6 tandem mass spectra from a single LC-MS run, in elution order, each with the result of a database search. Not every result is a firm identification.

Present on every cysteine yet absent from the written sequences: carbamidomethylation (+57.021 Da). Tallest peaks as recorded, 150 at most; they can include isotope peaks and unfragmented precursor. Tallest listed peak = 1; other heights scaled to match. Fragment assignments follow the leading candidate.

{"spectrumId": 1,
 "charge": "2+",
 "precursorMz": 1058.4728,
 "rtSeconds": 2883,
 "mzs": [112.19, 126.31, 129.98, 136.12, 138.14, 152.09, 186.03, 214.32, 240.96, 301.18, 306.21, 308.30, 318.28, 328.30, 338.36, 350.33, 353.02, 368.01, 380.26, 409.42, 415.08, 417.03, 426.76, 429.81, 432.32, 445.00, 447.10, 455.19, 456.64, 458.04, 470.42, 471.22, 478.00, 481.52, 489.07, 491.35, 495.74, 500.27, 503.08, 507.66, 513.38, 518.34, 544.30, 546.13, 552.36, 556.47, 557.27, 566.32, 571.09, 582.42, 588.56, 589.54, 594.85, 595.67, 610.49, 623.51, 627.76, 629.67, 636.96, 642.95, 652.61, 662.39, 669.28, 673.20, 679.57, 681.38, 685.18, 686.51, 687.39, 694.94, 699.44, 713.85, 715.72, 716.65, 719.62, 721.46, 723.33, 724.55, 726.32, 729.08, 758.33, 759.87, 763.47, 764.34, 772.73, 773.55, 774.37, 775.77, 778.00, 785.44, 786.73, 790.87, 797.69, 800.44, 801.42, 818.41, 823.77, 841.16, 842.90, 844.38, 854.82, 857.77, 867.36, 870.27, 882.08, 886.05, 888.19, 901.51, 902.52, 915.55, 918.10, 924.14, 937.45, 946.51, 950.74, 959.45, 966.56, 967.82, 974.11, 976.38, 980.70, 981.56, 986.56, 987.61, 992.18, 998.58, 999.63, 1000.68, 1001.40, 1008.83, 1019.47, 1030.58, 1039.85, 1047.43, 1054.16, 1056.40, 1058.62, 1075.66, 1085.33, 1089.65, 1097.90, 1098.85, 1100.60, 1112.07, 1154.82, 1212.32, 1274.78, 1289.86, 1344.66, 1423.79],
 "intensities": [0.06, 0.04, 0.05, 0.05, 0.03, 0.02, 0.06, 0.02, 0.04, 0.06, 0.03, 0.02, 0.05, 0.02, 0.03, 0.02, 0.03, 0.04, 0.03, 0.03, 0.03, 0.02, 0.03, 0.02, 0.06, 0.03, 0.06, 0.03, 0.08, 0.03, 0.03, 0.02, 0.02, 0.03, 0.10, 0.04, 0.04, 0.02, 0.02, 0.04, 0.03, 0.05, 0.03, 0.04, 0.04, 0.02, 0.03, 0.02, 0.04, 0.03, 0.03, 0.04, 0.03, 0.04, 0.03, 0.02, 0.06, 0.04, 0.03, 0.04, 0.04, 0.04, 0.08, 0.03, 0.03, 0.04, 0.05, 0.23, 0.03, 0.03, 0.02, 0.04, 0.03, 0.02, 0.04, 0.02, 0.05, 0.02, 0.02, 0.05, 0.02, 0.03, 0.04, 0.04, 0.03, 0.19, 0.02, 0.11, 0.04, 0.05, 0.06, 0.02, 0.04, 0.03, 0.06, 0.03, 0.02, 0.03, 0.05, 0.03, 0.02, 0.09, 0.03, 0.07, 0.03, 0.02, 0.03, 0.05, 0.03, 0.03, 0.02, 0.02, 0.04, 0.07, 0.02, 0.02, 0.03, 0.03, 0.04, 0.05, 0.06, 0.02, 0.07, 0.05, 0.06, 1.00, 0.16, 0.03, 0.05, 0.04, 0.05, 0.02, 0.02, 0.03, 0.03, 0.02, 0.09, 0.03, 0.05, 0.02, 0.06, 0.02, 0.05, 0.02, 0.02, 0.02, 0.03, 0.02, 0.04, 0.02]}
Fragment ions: y3 at 318.28 | y6 at 589.54 | y7 at 686.51 | y8 at 773.55 | y10 at 901.51 | y11 at 998.58 | b4 at 432.32 | b5 at 489.07 | b12 at 1019.47 | b13-H2O at 1100.60 | a8 at 662.39 | y7 13C at 687.39 | y8 13C at 774.37 | y10 13C at 902.52 | y11 13C at 999.63
Match: [+43.0058]-AGEMGGGSGNTGVPGASPAAEGNK (confidence 80%)
Neutral mass: 2114.931 Da

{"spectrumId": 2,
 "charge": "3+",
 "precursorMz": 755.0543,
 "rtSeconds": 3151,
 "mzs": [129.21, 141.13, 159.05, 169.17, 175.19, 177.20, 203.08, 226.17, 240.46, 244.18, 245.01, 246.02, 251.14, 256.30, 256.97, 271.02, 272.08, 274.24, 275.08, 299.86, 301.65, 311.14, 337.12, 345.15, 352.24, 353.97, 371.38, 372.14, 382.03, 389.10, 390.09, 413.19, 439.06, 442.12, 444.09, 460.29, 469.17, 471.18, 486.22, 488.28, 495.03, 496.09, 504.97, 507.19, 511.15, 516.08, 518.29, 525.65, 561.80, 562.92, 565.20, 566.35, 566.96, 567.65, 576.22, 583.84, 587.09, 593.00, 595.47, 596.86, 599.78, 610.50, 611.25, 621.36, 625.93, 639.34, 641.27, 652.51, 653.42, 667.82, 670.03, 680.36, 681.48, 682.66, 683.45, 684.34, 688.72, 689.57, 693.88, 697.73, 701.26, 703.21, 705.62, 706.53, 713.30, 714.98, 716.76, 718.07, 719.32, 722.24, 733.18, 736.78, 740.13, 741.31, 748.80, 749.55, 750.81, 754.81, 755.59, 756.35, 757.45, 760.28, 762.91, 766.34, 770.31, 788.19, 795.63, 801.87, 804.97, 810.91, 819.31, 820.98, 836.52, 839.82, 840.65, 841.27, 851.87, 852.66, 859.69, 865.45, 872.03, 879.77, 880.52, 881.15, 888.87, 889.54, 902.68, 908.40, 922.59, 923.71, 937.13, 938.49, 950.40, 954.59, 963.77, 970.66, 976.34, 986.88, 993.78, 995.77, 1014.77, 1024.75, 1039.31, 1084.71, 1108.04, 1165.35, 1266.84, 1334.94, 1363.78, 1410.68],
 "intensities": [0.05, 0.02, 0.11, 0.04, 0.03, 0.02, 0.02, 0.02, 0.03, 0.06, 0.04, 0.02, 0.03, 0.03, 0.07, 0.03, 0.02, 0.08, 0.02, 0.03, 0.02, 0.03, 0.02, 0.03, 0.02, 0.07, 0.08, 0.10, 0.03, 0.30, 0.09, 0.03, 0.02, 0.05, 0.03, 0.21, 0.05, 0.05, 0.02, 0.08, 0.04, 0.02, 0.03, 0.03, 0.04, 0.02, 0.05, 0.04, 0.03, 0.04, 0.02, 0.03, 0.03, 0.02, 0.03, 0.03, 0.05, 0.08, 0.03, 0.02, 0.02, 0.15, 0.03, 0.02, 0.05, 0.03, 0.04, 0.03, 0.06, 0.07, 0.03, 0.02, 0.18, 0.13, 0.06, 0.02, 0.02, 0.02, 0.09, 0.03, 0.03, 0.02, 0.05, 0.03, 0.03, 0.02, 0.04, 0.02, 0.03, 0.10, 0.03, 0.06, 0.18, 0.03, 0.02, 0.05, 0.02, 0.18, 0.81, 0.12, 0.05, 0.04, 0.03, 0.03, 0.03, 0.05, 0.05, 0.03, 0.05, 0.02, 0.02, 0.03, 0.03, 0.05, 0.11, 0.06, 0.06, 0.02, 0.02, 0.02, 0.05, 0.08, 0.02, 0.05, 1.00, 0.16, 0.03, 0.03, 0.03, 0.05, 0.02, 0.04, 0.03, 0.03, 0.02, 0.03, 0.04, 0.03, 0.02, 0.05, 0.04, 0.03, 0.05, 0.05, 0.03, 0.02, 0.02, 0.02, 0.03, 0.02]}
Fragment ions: y1 at 175.19 | y2 at 274.24 | y6 at 610.50 | y7 at 681.48 | y9 at 922.59 | y14 at 1363.78 | y15++ at 740.13 | y18++ at 888.87 | b3 at 389.10 | b4 at 488.28 | b3-NH3 at 372.14 | a4 at 460.29 | b3 13C at 390.09
Match: WSDVPAEN[+0.9840]GNAQALKAPAPAVR (confidence 90%)
Modified residues: deamidation on N8 | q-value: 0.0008 | Organism: Methylorubrum extorquens | Neutral mass: 2262.141 Da

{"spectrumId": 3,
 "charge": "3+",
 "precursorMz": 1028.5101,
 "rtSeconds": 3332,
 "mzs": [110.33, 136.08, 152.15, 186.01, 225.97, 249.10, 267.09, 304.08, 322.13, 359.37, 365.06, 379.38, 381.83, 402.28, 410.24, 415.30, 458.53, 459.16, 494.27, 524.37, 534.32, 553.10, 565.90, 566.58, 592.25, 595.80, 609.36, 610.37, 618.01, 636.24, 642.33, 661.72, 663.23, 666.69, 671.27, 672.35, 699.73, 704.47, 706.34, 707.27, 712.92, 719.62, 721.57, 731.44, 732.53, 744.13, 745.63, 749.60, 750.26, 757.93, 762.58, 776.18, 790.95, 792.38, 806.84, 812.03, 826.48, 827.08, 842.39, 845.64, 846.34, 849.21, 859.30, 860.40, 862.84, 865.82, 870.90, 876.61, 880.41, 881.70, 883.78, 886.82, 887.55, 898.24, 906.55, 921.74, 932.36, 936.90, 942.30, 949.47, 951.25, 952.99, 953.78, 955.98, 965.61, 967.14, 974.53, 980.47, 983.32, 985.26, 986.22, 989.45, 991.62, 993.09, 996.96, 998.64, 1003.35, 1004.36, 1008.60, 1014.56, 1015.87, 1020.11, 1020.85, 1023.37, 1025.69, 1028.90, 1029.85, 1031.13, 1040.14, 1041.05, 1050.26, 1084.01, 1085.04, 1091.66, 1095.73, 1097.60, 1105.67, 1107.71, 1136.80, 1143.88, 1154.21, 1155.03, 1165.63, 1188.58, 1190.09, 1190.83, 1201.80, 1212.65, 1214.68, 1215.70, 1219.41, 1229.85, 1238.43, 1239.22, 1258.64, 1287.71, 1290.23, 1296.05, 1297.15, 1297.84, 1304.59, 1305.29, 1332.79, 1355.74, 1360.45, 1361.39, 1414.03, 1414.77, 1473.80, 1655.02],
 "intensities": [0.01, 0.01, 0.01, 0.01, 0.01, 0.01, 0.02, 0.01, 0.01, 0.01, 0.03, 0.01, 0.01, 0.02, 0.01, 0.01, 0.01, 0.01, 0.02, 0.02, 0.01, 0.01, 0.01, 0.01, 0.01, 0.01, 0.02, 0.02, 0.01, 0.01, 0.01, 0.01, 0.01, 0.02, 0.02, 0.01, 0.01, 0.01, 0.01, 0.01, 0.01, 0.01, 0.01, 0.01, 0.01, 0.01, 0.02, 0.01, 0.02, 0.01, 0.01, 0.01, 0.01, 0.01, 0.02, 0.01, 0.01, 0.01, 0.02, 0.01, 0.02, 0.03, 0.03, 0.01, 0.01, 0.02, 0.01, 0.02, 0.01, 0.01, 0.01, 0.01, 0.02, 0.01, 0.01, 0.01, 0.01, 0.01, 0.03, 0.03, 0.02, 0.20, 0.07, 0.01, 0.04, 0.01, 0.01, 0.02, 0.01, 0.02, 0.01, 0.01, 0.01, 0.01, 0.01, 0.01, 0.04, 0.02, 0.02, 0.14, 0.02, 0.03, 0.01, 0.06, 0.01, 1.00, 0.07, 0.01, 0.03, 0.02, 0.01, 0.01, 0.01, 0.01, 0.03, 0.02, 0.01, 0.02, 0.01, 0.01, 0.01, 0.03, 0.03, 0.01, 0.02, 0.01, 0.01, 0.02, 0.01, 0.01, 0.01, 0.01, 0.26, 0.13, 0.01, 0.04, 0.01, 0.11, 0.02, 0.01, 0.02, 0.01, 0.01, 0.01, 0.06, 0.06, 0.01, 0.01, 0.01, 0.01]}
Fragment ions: -
Match: no confident match
Neutral mass: 3082.508 Da

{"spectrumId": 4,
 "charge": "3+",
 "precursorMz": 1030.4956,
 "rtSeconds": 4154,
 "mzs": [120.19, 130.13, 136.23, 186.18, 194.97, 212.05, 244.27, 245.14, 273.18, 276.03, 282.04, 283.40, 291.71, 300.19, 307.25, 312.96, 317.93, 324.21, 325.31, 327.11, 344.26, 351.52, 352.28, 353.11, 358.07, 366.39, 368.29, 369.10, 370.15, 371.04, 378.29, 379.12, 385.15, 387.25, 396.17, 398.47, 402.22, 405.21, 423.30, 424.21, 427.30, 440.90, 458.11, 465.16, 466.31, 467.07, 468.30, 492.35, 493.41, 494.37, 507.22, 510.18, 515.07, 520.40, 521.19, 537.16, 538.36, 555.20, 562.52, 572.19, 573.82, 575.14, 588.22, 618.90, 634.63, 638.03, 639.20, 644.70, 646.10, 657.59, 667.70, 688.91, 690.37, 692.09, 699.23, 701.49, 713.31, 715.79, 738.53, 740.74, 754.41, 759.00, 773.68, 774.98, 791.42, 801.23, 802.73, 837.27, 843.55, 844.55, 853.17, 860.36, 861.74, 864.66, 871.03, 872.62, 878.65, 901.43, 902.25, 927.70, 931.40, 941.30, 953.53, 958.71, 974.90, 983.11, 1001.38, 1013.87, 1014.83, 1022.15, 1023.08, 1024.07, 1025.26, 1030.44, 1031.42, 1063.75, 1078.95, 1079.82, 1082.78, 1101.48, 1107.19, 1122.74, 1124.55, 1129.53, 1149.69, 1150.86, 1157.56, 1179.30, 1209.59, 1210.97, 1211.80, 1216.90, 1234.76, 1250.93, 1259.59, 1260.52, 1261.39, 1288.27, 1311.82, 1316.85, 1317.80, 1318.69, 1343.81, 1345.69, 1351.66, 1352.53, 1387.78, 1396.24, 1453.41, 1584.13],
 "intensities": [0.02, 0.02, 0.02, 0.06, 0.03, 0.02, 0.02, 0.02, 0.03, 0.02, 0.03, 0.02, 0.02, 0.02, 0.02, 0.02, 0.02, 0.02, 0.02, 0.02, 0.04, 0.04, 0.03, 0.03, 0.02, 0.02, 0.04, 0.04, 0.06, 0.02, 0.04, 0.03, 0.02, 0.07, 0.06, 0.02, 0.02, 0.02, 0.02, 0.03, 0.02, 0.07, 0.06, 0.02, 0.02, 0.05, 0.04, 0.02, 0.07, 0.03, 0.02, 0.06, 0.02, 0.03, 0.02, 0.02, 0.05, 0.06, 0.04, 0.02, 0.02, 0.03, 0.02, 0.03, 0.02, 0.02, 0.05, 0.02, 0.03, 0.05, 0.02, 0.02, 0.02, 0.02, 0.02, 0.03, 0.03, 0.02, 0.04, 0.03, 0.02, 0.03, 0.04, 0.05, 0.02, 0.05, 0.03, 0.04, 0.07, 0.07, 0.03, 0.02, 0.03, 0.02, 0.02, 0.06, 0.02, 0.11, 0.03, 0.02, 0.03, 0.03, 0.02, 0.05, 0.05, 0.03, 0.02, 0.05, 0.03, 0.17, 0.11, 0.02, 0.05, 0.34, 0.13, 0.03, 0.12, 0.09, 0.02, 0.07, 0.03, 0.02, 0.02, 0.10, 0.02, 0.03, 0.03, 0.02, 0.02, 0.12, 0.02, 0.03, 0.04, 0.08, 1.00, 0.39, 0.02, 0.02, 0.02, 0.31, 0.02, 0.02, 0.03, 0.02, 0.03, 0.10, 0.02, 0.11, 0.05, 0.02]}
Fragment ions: y11 at 1311.82 | y17++ at 1022.15 | y18++ at 1078.95 | y19++ at 1129.53 | y20++ at 1210.97 | y21++ at 1259.59 | y23++ at 1351.66 | b2 at 186.18 | b3 at 300.19 | b4 at 387.25 | b5 at 458.11 | b6 at 572.19 | y21-NH3++ at 1250.93 | b4-NH3 at 370.15 | b11-H2O at 1157.56 | y15++ or y23+++ at 901.43 | Imm-F at 120.19 | b4-NH3 13C at 371.04
Match: ANNSANPYTLEIEACERPAGHFTWAIR as its M+1 isotope (confidence 99%)
Modified residues: only the fixed ones | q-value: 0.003 | Organism: Methylorubrum extorquens | Neutral mass: 3088.465 Da (M+1 peak)

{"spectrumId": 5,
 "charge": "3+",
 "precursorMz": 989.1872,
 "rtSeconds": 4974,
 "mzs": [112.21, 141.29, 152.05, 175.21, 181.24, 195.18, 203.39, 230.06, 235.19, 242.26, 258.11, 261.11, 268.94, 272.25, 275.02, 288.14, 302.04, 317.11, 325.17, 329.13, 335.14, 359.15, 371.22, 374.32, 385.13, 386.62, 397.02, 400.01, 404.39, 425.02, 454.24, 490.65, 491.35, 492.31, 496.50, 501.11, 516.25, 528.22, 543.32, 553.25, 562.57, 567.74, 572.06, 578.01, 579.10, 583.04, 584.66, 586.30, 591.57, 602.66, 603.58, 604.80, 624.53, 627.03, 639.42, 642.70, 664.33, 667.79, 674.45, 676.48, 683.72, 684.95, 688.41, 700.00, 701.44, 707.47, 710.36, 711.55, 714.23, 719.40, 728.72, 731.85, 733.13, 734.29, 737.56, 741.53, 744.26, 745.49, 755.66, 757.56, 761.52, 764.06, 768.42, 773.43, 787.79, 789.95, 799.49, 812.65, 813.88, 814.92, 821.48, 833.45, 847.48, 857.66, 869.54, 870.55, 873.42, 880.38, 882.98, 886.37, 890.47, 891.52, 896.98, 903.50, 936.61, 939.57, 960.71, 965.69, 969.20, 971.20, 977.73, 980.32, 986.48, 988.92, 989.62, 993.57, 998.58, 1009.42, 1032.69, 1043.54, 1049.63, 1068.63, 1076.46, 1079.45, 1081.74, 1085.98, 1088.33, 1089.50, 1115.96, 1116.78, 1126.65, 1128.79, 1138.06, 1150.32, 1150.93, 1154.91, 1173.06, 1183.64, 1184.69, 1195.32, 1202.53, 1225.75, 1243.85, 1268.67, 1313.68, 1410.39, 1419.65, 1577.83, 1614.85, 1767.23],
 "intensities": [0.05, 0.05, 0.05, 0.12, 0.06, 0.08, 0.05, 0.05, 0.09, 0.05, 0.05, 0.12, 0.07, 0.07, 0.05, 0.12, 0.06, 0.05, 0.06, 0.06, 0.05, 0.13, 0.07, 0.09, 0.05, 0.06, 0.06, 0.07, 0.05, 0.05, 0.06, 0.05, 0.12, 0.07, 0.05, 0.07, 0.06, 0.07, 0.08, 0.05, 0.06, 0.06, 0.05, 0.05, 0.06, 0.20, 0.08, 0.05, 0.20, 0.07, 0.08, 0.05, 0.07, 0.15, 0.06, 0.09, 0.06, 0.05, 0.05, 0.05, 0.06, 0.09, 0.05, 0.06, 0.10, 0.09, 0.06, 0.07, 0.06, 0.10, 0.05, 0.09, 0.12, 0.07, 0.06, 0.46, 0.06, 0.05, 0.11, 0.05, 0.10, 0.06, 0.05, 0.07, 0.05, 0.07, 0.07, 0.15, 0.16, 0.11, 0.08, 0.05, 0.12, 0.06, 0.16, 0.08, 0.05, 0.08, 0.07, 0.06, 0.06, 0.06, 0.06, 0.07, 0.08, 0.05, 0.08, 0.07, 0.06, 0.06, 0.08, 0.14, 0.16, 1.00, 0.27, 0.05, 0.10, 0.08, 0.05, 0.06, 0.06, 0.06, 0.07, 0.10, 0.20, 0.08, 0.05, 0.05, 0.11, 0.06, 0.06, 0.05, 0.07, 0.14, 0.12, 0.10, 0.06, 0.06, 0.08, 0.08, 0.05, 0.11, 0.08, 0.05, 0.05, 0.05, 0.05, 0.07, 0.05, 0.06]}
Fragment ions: y1 at 175.21 | y2 at 288.14 | y3 at 359.15 | y5 at 543.32 | y7 at 741.53 | y8 at 812.65 | y9 at 869.54 | y10 at 998.58 | y12 at 1184.69 | b7 at 719.40 | b9 at 965.69 | b11++ at 591.57 | b12++ at 627.03 | b17++ at 847.48 | b2-H2O at 195.18 | b7-H2O at 701.44 | y9 13C at 870.55
Match: LVQAHLGVFSEAIAADASGEEGAPTALAIR as its M+1 isotope (confidence 99%)
Modified residues: none | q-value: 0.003 | Neutral mass: 2964.540 Da (M+1 peak)

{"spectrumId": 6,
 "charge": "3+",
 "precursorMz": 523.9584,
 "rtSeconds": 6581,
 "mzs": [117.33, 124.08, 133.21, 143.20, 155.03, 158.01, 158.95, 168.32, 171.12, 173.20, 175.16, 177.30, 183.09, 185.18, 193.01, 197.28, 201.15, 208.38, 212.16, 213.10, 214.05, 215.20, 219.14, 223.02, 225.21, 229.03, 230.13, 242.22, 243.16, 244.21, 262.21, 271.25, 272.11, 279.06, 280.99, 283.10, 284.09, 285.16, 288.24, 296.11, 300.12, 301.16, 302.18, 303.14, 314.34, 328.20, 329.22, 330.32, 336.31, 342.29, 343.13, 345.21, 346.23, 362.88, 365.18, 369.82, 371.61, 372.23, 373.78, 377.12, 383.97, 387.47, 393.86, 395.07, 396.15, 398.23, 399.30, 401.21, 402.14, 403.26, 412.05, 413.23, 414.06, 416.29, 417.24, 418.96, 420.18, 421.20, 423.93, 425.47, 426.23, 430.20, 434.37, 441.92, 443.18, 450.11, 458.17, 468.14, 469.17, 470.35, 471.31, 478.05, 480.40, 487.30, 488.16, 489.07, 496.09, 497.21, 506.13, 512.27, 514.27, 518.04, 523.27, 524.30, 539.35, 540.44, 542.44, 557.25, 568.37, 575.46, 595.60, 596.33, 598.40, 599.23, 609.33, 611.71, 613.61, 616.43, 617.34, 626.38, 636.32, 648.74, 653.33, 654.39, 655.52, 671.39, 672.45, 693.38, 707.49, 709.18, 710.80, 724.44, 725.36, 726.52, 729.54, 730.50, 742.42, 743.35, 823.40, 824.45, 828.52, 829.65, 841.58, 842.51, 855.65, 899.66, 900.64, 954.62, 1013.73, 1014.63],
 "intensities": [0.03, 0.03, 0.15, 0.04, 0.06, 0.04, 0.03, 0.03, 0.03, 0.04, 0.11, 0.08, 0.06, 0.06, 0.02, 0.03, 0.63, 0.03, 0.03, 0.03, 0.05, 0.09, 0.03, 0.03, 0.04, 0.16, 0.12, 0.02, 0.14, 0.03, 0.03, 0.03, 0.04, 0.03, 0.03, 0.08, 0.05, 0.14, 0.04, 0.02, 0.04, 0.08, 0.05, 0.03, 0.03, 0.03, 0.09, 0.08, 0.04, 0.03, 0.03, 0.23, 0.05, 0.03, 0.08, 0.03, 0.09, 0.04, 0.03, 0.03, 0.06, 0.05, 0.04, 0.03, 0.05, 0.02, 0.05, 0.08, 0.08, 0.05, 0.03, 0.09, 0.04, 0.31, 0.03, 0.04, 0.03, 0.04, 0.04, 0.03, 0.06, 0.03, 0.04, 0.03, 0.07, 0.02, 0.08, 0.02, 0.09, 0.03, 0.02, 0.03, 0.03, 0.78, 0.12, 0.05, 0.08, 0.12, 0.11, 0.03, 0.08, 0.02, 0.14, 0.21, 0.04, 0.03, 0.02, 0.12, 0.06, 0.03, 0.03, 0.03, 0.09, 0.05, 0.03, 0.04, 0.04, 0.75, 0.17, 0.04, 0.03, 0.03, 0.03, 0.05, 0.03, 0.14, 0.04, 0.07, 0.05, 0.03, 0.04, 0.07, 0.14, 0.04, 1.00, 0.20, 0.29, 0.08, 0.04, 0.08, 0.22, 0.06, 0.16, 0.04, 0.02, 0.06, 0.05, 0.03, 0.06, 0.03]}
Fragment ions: y1 at 175.16 | y2 at 288.24 | y3 at 345.21 | y4 at 416.29 | y5 at 487.30 | y6 at 616.43 | y7 at 729.54 | y7++ at 365.18 | y8 at 828.52 | y9 at 899.66 | b2 at 229.03 | b5 at 458.17 | b8 at 742.42 | b8++ at 371.61 | b9 at 841.58 | b10 at 954.62 | y6-H2O at 598.40 | b8-NH3 at 725.36 | b9-NH3 at 824.45 | a2 at 201.15 | b6 or y11++ at 557.25 | b7 or y14++ at 671.39 | y4 13C at 417.24 | y5 13C at 488.16 | y6 13C at 617.34 | b8-NH3 13C at 726.52 | y7 13C at 730.50 | b8 13C at 743.35 | y8 13C at 829.65 | b9 13C at 842.51
Match: N[+0.9840]ITGAVNAVIEAAGLR (confidence 95%)
Modified residues: deamidation on N1 | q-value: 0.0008 | Organism: Methylorubrum extorquens | Neutral mass: 1568.853 Da

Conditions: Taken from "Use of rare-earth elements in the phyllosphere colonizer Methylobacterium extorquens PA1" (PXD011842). Origin (species): Methylorubrum extorquens PA1. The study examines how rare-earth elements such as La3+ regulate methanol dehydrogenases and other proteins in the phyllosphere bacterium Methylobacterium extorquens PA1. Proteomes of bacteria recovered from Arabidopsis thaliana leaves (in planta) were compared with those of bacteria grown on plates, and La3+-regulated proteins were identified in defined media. Sample details: strain: PA1; material: bacterial cells. For digestion, trypsin was used. Mass spectrometer: Orbitrap Fusion. Fragmentation method: HCD. Expect fragment mass errors of up to 0.5 m/z.